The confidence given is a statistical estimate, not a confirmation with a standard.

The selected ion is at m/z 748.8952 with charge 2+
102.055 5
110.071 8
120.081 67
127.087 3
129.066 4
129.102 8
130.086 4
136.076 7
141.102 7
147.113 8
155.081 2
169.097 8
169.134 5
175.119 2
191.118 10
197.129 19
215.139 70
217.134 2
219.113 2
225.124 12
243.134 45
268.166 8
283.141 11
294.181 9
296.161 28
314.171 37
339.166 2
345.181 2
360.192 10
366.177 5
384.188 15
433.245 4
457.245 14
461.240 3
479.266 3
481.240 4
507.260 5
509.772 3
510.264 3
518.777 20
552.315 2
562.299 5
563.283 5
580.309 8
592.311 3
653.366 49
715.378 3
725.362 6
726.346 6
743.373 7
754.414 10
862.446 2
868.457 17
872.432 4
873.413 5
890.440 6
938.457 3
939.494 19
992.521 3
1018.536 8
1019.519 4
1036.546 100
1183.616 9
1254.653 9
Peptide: EIAFPANTPVYFK
How sure: firm, 99%
Formula: C73H105N15O19
Calculated mass: 1495.7711 Da
Precursor error: +3.2 ppm
Bond coverage: 10 of 12
Specificity: one end was not made by the enzyme
Interpreted peaks: 102.055: a1+ | 120.081: imm(F) | 129.102: y1-H2O+ | 130.086: y1-NH3+ | 136.076: imm(Y) | 141.102: internal PA-CO | 147.113: y1+ | 169.097: internal PA | 169.134: internal PV-CO | 191.118: internal AF-CO | 197.129: internal PV | 215.139: a2+ | 219.113: internal AF | 225.124: b2-H2O+ | 243.134: b2+ | 283.141: internal PAN | 294.181: y2+ | 296.161: b3-H2O+ | 314.171: b3+ | 360.192: internal PVY | 384.188: internal PANT | 433.245: a4+ | 457.245: y3+ | 461.240: b4+ | 481.240: internal PANTP | 507.260: internal PVYF | 509.772: y9-H2O++ | 510.264: y9-NH3++ | 518.777: y9++ | 580.309: internal PANTPV | 592.311: y10++ | 653.366: y5+ | 715.378: a7+ | 725.362: b7-H2O+ | 726.346: b7-NH3+ | 743.373: b7+ | 754.414: y6+ | 868.457: y7+ | 939.494: y8+ | 1018.536: y9-H2O+ | 1019.519: y9-NH3+ | 1036.546: y9+ | 1183.616: y10+ | 1254.653: y11+

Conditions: The proteins were cleaved with trypsin. Dissociation method: HCD.